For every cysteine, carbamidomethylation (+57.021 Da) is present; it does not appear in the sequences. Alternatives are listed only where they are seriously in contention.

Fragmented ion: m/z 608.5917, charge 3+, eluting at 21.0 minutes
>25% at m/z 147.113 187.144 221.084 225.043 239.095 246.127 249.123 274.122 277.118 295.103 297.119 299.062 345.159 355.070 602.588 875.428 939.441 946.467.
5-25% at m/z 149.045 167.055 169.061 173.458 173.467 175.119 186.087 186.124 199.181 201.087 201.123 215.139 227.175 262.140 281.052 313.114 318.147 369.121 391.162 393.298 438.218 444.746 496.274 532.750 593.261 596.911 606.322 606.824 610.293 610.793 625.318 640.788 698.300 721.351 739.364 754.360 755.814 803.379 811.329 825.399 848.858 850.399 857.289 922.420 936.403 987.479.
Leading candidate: QGQDDSEDVEKEMADK (prob. 99%)
Modifications: none
Chemical formula: C71H114N20O34S
Calculated mass: 1822.7527 Da
Precursor mass error: +0.3 ppm
Bond coverage: 10 of 15
Observed mass: 1822.753 Da
Order taken from the database: Q1-G2, S6-E7, D8-V9, E12-A14
Identified fragments: 147.113: y1, 262.140: y2, 593.261: y5, 721.351: y6, 850.399: y7, 532.750: y9++, 640.788: y11++, 698.300: y12++, 755.814: y13++, 186.087: b2, 811.329: y14-NH3++, 169.061: b2-NH3, 297.119: b3-NH3, 857.289: b8-H2O, 602.588: prec-H2O+++

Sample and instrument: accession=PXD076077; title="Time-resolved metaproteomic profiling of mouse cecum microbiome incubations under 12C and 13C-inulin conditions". Mouse cecal microbial communities were incubated anaerobically in diluted medium with inulin, either unlabeled or uniformly 13C-labeled, to trace substrate assimilation into proteins by proteomic stable isotope probing. Samples were taken over a 24-hour time course (0–24 h) with biological replicates and analysed by label-free metaproteomics. The proteins underwent trypsin digestion. The peptide ions were fragmented by HCD; the mass spectrometer was Orbitrap Fusion.